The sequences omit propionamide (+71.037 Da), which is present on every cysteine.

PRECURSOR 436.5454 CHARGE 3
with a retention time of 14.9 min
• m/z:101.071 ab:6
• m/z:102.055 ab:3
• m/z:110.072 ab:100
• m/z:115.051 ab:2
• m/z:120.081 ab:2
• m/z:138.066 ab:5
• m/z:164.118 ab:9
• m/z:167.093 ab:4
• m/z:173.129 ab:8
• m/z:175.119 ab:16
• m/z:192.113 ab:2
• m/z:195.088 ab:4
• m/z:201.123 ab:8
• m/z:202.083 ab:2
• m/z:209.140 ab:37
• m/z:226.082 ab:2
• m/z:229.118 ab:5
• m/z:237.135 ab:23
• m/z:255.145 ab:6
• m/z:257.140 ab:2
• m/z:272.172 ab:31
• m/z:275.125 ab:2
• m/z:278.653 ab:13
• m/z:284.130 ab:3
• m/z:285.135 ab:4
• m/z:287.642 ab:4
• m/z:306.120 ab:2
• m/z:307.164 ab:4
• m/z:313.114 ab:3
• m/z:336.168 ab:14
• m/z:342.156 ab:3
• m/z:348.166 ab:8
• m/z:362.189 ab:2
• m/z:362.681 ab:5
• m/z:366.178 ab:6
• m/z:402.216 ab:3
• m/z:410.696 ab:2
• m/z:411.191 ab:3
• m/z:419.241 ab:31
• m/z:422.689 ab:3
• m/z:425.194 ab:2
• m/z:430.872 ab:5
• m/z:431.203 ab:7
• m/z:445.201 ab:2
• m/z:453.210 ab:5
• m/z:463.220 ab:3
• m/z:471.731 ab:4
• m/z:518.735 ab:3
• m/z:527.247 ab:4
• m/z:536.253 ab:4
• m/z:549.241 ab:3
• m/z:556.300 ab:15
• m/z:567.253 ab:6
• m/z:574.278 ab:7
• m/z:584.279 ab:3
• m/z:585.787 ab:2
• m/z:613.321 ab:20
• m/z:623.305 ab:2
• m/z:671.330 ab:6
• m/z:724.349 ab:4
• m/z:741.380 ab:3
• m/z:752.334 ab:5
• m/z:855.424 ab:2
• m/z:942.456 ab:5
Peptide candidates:
* HVESNQGHFPR (confidence 99%)
Modified residues: none
Chemical formula: C56H82N20O17
Calculated mass: 1306.6167 Da
Matched intensity: 84%
Bonds covered: 10 of 10
Measured neutral mass: 1306.614 Da
Stretches of unproven order: none
Peaks accounted for:
• m/z:101.071 ab:6 label:immonium Q
• m/z:102.055 ab:3 label:immonium E
• m/z:110.072 ab:100 label:immonium H
• m/z:115.051 ab:2 label:n/a
• m/z:120.081 ab:2 label:immonium F
• m/z:138.066 ab:5 label:n/a
• m/z:164.118 ab:9 label:n/a
• m/z:167.093 ab:4 label:int GH-CO
• m/z:173.129 ab:8 label:n/a
• m/z:175.119 ab:16 label:y(1)+
• m/z:192.113 ab:2 label:n/a
• m/z:195.088 ab:4 label:int GH
• m/z:201.123 ab:8 label:int VE-CO
• m/z:202.083 ab:2 label:int SN
• m/z:209.140 ab:37 label:a(2)+
• m/z:226.082 ab:2 label:n/a
• m/z:229.118 ab:5 label:int VE
• m/z:237.135 ab:23 label:b(2)+
• m/z:255.145 ab:6 label:y(2)-NH3+
• m/z:257.140 ab:2 label:int HF-CO
• m/z:272.172 ab:31 label:y(2)+
• m/z:275.125 ab:2 label:b(5)-H2O++
• m/z:278.653 ab:13 label:y(4)++
• m/z:284.130 ab:3 label:b(5)++
• m/z:285.135 ab:4 label:int HF
• m/z:287.642 ab:4 label:n/a
• m/z:306.120 ab:2 label:n/a
• m/z:307.164 ab:4 label:y(5)++
• m/z:313.114 ab:3 label:n/a
• m/z:336.168 ab:14 label:n/a
• m/z:342.156 ab:3 label:int GHF
• m/z:348.166 ab:8 label:b(3)-H2O+
• m/z:362.189 ab:2 label:n/a
• m/z:362.681 ab:5 label:y(6)-NH3++
• m/z:366.178 ab:6 label:b(3)+
• m/z:402.216 ab:3 label:y(3)-NH3+
• m/z:410.696 ab:2 label:n/a
• m/z:411.191 ab:3 label:n/a
• m/z:419.241 ab:31 label:y(3)+
• m/z:422.689 ab:3 label:n/a
• m/z:425.194 ab:2 label:n/a
• m/z:430.872 ab:5 label:parent-NH3+++
• m/z:431.203 ab:7 label:parent-NH3+++ isotope
• m/z:445.201 ab:2 label:b(8)++
• m/z:453.210 ab:5 label:b(4)+
• m/z:463.220 ab:3 label:y(8)-NH3++
• m/z:471.731 ab:4 label:y(8)++
• m/z:518.735 ab:3 label:b(9)++
• m/z:527.247 ab:4 label:y(9)-H2O++
• m/z:536.253 ab:4 label:y(9)++
• m/z:549.241 ab:3 label:b(5)-H2O+
• m/z:556.300 ab:15 label:y(4)+
• m/z:567.253 ab:6 label:b(5)+
• m/z:574.278 ab:7 label:n/a
• m/z:584.279 ab:3 label:n/a
• m/z:585.787 ab:2 label:y(10)++
• m/z:613.321 ab:20 label:y(5)+
• m/z:623.305 ab:2 label:n/a
• m/z:671.330 ab:6 label:n/a
• m/z:724.349 ab:4 label:y(6)-NH3+
• m/z:741.380 ab:3 label:y(6)+
• m/z:752.334 ab:5 label:b(7)+
• m/z:855.424 ab:2 label:y(7)+
• m/z:942.456 ab:5 label:y(8)+

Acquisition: The proteins had been digested by trypsin. Recorded on Q Exactive.